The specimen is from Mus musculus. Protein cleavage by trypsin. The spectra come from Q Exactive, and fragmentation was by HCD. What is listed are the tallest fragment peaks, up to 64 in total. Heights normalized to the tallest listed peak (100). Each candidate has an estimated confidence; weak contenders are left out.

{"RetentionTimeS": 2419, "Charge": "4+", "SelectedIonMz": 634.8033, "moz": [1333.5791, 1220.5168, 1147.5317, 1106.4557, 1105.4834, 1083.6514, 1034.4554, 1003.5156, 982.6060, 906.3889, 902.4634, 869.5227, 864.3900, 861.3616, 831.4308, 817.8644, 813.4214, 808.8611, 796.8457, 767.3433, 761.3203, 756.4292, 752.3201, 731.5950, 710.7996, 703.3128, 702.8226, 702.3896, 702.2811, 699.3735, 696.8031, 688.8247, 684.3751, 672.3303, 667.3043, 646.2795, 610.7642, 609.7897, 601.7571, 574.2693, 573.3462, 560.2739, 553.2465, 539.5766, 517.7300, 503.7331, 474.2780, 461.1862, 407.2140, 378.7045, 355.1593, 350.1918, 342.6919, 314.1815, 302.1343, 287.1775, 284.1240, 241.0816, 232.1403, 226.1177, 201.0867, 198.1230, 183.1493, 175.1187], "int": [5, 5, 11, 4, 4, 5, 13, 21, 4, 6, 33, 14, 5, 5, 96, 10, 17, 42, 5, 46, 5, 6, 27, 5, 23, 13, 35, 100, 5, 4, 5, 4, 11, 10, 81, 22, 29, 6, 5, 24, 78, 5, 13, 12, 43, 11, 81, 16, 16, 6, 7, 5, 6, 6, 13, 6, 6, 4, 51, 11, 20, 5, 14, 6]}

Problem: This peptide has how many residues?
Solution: 22 residues long.

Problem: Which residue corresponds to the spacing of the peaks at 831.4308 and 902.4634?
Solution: Between the peaks lies a gap of 71.0326, matching alanine (A), for which the residue mass is 71.0371.

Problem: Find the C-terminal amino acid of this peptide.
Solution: The residue is arginine (R).

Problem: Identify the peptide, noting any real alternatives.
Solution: {"LPQEEGDHQIADAETAEEVK[GG]GR": "99%"}

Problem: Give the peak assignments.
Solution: 702.39: y5, 831.43: y6, 474.28: y3, 667.30: b12(2+), 573.35: y4, 232.14: y2, 767.34: b14(2+), 517.73: b9(2+), 808.86: b15-H2O(2+), 702.82: b13(2+), 902.46: y7, 574.27: b10(2+), 1003.52: y8, 201.09: AE internal, 813.42: y6-H2O, 407.21: y6-H2O(2+), 183.15: a2, 302.13: AET internal, 1034.46: b9, 684.38: y5-H2O, 226.12: PQ internal, 1147.53: b10, 817.86: b15(2+), 355.16: PQE internal, 342.69: y5-H2O(2+), 284.12: AET-H2O internal, 175.12: y1, 906.39: b8, 609.79: b11(2+), 287.18: y4(2+), 198.12: PQ-CO internal

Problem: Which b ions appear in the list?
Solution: b8, b9, b10, b11, b12, b13, b14 and b15.

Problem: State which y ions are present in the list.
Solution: y1, y2, y3, y4, y5, y6, y7 and y8.